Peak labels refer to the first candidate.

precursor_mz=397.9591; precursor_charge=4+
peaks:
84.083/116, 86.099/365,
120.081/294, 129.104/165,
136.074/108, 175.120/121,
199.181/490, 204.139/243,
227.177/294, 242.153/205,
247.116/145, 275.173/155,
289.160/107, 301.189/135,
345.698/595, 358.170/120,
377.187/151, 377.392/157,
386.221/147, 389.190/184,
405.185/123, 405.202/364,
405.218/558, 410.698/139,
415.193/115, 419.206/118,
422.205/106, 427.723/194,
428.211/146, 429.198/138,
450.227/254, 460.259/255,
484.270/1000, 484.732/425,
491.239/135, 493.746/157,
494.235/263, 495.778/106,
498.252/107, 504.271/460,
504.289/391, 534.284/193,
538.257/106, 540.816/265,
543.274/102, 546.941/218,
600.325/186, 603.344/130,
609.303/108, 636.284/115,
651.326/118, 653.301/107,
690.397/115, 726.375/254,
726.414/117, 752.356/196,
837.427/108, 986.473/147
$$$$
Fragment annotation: 405.202 [y4], 504.271 [y5 +V], 603.344 [y6 +V], 345.698 [y7²⁺ +S], 653.301 [b6], 752.356 [b7 +V], 450.227 [b8²⁺ +F], 986.473 [b9 +S], 493.746 [b9²⁺], 543.274 [b10²⁺ +V], 129.104 [y1-H2O], 636.284 [b6-NH3], 484.732 [b9-H2O²⁺], 358.170 [int VSNG], 120.081 [immonium F]
Ranking:
1. KDHSGQVFSVVSNGK 90%
Mods: none; Monoisotopic mass: 1587.8005 Da; Error: +4.3 ppm; Matched intensity: 29%; Backbone bonds with an ion: 6 of 14; From protein: Thrombospondin-1 (THBS1, P07996); Residues: 110-124; Protein's organism: Homo sapiens; Neutral mass: 1587.807 Da; Order not shown by the fragments: K1-Q6, S12-K15

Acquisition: Organism(s): Homo sapiens. The proteins had been digested by trypsin. The mass spectrometer used for acquisition was TripleTOF 5600.